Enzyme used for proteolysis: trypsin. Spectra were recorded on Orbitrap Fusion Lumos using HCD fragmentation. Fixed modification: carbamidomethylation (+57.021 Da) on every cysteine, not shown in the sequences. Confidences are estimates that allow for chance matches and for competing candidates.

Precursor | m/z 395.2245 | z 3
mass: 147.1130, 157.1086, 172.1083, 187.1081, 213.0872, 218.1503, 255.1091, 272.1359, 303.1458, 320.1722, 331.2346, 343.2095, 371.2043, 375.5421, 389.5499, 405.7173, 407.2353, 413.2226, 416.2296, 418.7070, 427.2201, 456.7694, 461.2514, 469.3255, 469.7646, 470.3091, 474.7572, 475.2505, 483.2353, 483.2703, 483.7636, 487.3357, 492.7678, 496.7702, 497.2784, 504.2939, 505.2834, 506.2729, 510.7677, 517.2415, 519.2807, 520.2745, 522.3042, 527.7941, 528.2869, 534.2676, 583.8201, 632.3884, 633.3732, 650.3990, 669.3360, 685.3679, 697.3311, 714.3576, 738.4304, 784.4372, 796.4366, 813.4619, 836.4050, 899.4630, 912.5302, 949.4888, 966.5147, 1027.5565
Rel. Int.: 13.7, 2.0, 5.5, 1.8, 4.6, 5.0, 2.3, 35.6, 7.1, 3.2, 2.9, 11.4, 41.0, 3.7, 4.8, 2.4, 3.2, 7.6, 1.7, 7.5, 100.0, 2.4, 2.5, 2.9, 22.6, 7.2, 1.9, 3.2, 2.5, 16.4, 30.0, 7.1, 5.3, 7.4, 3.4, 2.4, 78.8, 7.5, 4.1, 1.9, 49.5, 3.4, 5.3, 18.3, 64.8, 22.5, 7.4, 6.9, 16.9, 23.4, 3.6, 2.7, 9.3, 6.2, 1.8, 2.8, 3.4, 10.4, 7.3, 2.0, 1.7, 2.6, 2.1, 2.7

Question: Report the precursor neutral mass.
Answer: 1182.652 Da, where the mass equals 3 times (m/z − 1.00728).

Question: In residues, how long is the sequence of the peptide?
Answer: It contains 9 residues.

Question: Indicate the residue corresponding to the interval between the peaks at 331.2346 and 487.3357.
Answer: With a residue mass of 156.1011, arginine (R) matches the gap of 156.1011.

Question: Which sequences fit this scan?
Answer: RDVYYRLAK
Confidence: 0.99

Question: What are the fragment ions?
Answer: y1 = 147.11, y2 = 218.15, b2-NH3 = 255.11, b2 = 272.14, internal-YR = 320.17, y3 = 331.23, a3 = 343.21, b3 = 371.20, prec-NH3^3 = 389.55, y6^2 = 407.24, b6-NH3^2 = 418.71, b6^2 = 427.22, y7^2 = 456.77, y4-H2O = 469.33, y4-NH3 = 470.31, b7-H2O^2 = 474.76, b7-NH3^2 = 475.25, internal-YYR = 483.24, b7^2 = 483.76, y4 = 487.34, internal-YRLA = 504.29, a4 = 506.27, b8-NH3^2 = 510.77, b4-NH3 = 517.24, b8^2 = 519.28, b4 = 534.27, y5-NH3 = 633.37, y5 = 650.40, a5 = 669.34, b5 = 697.33, y6-NH3 = 796.44, y6 = 813.46, b6-NH3 = 836.41, y7 = 912.53, b7-NH3 = 949.49, b7 = 966.51, y8 = 1027.56

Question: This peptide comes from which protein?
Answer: tRNA (cytidine(32)/guanosine(34)-2'-O)-methyltransferase (FTSJ1, Q9UET6, Homo sapiens), residues 9 to 17; number of other genes with the same peptide: 1.

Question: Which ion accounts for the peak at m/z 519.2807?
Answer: You are looking at b8^2 at m/z 519.2807, which corresponds to the first 8 residues (RDVYYRLA), charge 2+.

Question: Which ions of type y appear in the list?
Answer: y1, y2, y3, y4, y5, y6, y7 and y8.

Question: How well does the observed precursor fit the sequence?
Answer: From the calculated m/z, 395.2243, an error of +0.6 ppm follows.